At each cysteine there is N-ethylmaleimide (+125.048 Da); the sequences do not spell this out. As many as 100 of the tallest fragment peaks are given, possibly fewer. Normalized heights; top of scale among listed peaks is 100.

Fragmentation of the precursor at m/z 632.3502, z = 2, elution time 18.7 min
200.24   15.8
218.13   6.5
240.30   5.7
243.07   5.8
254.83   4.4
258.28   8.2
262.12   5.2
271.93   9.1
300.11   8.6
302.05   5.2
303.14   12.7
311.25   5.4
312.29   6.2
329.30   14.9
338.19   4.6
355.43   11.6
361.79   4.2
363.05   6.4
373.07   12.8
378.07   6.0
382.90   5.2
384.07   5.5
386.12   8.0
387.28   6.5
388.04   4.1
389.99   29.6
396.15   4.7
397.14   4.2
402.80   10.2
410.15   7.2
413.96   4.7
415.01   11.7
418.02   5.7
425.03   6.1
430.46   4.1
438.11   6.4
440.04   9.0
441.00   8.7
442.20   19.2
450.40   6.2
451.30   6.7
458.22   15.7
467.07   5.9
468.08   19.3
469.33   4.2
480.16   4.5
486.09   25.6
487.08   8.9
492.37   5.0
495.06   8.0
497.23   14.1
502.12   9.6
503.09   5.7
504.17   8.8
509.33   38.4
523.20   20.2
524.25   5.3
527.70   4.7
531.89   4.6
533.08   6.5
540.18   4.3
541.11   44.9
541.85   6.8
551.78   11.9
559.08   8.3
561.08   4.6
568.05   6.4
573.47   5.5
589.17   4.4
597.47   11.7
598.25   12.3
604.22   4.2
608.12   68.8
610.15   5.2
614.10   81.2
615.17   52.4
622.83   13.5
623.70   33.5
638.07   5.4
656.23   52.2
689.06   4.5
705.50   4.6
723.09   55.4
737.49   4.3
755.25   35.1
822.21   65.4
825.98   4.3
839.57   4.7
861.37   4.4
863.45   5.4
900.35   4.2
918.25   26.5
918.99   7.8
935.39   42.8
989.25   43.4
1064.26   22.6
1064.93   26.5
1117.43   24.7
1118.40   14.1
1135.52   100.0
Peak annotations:
| m/z | ion |
|---|---|
| 509.33 | y4 |
| 608.12 | y5 |
| 723.09 | y6 |
| 822.21 | y7 |
| 935.39 | y8 |
| 468.08 | y8 2+ |
| 1064.26 | y9 |
| 1135.52 | y10 |
| 200.24 | b2 |
| 442.20 | b4 |
| 541.11 | b5 |
| 656.23 | b6 |
| 755.25 | b7 |
| 918.25 | b8 |
| 989.25 | b9 |
| 1117.43 | b10 |
| 425.03 | b4-NH3 |
| 523.20 | b5-H2O |
| 900.35 | b8-H2O |
| 1118.40 | b10 isotope |
Putative IDs:
1) KAELVDVYAQK | 0.99
Mods: none
Elemental formula: C57H94N14O18
Mass error: -1.0 ppm
Intensity explained: 48%
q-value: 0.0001
Order not shown by the fragments: none

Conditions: Digestion: trypsin. Mass spectrometer Orbitrap Fusion Lumos, fragmentation CID. The fragment scans are low resolution (about ±0.5 m/z).